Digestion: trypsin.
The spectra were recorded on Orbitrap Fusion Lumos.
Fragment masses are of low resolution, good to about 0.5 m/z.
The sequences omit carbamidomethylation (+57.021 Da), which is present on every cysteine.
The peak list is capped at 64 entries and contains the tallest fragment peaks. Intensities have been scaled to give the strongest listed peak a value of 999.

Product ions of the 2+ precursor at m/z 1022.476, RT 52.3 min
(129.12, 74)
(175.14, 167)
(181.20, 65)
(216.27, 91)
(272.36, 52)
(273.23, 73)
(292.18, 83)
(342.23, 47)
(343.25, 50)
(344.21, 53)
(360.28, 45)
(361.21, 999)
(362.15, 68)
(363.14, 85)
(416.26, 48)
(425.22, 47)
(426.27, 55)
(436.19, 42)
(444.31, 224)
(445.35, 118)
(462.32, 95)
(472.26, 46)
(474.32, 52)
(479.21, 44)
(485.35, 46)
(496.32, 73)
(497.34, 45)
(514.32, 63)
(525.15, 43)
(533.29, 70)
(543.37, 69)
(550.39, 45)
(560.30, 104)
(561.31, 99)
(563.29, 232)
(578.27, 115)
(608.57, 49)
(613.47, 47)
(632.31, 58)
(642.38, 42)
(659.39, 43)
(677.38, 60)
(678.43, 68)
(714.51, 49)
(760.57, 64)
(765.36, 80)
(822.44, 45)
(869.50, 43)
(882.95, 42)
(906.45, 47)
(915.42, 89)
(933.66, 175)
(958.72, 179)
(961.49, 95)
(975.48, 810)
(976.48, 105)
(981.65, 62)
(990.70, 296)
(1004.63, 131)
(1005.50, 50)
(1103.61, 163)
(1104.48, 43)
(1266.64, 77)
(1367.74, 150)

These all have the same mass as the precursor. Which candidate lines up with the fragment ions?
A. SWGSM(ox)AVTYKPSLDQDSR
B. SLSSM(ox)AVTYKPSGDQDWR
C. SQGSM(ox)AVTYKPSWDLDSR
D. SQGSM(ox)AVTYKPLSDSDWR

Candidate D.

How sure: 0.99
Matched peaks: y1 at 175.14, b2 at 216.27, b3 at 273.23, b4-18 at 342.23, y2-17 at 344.21, b4 at 360.28, y2 at 361.21, y2 13C at 362.15, a5 at 479.21, a6 at 550.39, b6-18 at 560.30, y4 at 563.29, b6 at 578.27, b7-18 at 659.39, b7 at 677.38, y5 at 678.43, y6 at 765.36, y16^2 at 915.42, y8 at 975.48, y8 13C at 976.48, y9 at 1103.61, y9 13C at 1104.48, y10 at 1266.64, y11 at 1367.74